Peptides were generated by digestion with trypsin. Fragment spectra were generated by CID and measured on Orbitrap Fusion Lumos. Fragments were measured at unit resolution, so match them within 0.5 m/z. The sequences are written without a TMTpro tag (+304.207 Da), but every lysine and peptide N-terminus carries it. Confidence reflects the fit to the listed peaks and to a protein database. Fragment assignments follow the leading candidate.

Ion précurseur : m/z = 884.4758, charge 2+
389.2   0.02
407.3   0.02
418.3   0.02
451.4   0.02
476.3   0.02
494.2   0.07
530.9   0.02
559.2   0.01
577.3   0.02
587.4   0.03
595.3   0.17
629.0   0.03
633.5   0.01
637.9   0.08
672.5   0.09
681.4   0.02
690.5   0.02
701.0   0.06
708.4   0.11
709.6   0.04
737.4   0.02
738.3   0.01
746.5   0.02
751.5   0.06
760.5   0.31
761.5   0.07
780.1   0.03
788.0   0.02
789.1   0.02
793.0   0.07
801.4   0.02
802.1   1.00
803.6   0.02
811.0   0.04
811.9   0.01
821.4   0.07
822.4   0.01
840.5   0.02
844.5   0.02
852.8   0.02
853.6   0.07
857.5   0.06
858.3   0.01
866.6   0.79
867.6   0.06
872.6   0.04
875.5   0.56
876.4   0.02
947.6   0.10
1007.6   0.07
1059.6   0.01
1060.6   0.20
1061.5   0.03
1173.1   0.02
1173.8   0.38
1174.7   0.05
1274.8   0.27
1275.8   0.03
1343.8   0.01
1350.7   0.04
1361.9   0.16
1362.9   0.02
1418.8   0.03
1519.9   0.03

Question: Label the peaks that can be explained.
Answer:
407.3	y(4)
494.2	y(5) +S
595.3	y(6) +T
708.4	y(7) +L
821.4	y(8) +L
1007.6	y(9) +W
1350.7	y(12) +NTQ
418.3	b(1) +I
633.5	b(3) +NT
761.5	b(4) +Q
947.6	b(5) +W
1060.6	b(6) +L
1173.8	b(7) +L
1274.8	b(8) +T
1361.9	b(9) +S
1418.8	b(10) +G
1519.9	b(11) +T
389.2	y(4)-H2O
476.3	y(5)-H2O
577.3	y(6)-H2O
690.5	y(7)-H2O
1343.8	b(9)-H2O
875.5	precursor-H2O++
709.6	y(7) 13C
822.4	y(8) 13C
1061.5	b(6) 13C
1174.7	b(7) 13C
1275.8	b(8) 13C
1362.9	b(9) 13C

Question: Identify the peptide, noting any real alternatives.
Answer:
1) INTQWLLTSGTTE, 0.99

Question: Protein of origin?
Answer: Streptavidin (P22629, Streptomyces avidinii), residues 128 to 140.

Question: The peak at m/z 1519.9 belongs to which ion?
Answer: It is b(11) at m/z 1519.9: the first 11 residues (INTQWLLTSGT), charge 1+.